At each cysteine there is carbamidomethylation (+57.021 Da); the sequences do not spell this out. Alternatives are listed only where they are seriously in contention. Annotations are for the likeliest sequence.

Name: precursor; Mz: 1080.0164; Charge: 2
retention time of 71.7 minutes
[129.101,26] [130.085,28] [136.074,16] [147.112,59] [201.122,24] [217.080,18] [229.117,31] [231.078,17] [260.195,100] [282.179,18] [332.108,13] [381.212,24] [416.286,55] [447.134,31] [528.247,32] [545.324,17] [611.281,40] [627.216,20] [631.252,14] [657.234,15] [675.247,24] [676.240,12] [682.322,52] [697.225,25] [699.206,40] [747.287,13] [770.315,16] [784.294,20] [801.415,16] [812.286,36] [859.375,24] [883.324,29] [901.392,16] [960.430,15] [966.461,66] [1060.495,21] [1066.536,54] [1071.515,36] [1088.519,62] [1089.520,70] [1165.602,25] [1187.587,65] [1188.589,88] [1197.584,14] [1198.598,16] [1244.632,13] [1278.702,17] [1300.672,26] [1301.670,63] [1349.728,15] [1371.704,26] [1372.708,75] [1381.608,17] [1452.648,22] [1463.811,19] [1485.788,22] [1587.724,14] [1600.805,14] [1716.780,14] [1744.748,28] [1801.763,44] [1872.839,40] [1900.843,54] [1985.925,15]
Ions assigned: y1-H2O = 129.101, y1-NH3 = 130.085, imm. Y = 136.074, y1 = 147.112, a2 = 201.122, b2 = 229.117, y2 = 260.195, int DTD = 332.108, y4 = 416.286, int DTDD = 447.134, y5 = 545.324, b6-H2O = 657.234, b6 = 675.247, b7-H2O = 770.315, b10 = 1071.515, y10 = 1088.519, y10 iso1 = 1089.520, y11 = 1187.587, y11 iso1 = 1188.589, y12 = 1300.672, y13 = 1371.704
Best hit: LDTDDDLAIVGTEAYEGVIK + a sodium ion in place of a proton (+21.982 Da) (site open) - 90%
Source protein: S-layer protein (slp, Q6M088) | Position in protein: 263-282 | Protein's organism: Methanococcus maripaludis | Precursor neutral mass: 2158.018 Da

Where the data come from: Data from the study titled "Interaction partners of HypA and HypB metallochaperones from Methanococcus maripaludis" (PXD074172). Derived from Methanococcus maripaludis. Sample conditions: material: Strep-Tactin affinity-purified protein complexes. Protease: trypsin. Data were collected on Orbitrap Fusion Lumos.